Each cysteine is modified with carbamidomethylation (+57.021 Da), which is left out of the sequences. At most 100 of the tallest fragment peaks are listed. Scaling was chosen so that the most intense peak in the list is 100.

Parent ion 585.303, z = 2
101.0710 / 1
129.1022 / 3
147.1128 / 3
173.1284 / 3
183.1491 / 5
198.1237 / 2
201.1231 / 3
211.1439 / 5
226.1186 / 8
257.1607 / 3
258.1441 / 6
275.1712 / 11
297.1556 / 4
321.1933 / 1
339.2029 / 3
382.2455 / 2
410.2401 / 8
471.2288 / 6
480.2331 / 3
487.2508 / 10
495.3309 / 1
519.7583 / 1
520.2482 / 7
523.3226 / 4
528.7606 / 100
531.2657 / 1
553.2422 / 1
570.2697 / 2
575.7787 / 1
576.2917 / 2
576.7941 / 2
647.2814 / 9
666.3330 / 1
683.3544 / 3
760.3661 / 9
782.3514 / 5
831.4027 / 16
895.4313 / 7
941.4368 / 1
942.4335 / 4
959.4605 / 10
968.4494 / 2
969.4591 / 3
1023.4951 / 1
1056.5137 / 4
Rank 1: IPQAICPDQK (0.99)
PTMs: only the fixed ones | Formula: C50H84N14O16S | Monoisotopic mass: 1168.5910 Da | Matched intensity: 93% | Bonds covered: 8 of 9
Assigned peaks: y1+ at 147.1128; y2+ at 275.1712; y4+ at 487.2508; y5+ at 647.2814; y6+ at 760.3661; y7+ at 831.4027; y8+ at 959.4605; y8++ at 480.2331; y9+ at 1056.5137; y9++ at 528.7606; b2+ at 211.1439; b3+ at 339.2029; b4+ at 410.2401; b5+ at 523.3226; b6+ at 683.3544; b8+ at 895.4313; b9+ at 1023.4951; y1-H2O+ at 129.1022; y2-H2O+ at 257.1607; y2-NH3+ at 258.1441; y8-NH3+ at 942.4335; y8-H2O++ at 471.2288; y9-H2O++ at 519.7583; y9-NH3++ at 520.2482; b3-H2O+ at 321.1933; b6-NH3+ at 666.3330; a2+ at 183.1491; a4+ at 382.2455; a5+ at 495.3309; parent-H2O++ at 576.2917; parent-NH3++ at 576.7941; int(PQ-CO) at 198.1237; int(PQ) at 226.1186; int(PQA) at 297.1556; int(PQAIC) at 570.2697; imm(Q) at 101.0710

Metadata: Fragmentation was done with HCD. Material: synthetic peptides.